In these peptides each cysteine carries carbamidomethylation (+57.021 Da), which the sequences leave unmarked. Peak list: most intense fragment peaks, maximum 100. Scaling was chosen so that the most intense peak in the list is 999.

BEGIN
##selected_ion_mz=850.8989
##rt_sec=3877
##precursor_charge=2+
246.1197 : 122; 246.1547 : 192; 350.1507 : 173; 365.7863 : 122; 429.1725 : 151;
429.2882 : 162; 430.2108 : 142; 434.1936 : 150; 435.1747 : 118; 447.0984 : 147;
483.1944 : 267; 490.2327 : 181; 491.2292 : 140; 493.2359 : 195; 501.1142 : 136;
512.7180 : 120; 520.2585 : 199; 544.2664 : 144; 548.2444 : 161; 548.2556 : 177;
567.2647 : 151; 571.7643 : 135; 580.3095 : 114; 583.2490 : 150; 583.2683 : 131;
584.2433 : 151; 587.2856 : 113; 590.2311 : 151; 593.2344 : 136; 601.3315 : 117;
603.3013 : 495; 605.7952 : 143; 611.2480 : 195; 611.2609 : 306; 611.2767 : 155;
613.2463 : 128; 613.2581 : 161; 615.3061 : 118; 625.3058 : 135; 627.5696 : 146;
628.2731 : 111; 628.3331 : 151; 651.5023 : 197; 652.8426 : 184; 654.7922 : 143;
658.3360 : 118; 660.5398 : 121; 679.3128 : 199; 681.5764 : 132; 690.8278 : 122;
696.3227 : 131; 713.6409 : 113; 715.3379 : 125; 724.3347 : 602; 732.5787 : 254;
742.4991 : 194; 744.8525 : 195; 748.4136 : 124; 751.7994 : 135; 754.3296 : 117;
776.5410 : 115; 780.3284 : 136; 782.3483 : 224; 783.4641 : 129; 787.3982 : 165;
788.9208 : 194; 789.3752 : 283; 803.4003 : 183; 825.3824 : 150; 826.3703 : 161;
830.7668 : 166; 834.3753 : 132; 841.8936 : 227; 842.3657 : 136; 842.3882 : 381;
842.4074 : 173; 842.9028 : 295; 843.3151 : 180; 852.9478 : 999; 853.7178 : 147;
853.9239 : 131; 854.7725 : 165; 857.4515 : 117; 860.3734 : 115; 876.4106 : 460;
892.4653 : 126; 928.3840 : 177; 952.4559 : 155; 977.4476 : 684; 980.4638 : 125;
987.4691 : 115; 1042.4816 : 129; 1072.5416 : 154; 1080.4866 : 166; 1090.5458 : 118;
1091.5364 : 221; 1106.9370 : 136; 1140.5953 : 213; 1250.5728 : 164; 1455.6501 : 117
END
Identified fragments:
- y(8), 977.4476
- b(6), 724.3347
- y(5), 603.3013
- y(7), 876.4106
- parent-NH3^2+, 842.3882
- b(5), 611.2609
- y(6), 789.3752
- parent-H2O^2+, 841.8936
- y(12)^2+, 744.8525
- y(2), 246.1547
- y(4), 490.2327
- b(9)-H2O, 1080.4866
- y(9)-H2O, 1072.5416
- b(7), 825.3824
- y(10)-NH3^2+, 605.7952
- b(5)-H2O, 593.2344
- y(9), 1090.5458
- b(12), 1455.6501
Proposed peptide: [-18.0106]-ETFNHLTSWLEDAR, probability 70% / another sequence or form, probability 30%
Measured neutral mass: 1699.783 Da

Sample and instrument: The sample: organism: Macaca fascicularis; material: sperm. Digestion protease: trypsin. MS instrument: timsTOF Pro.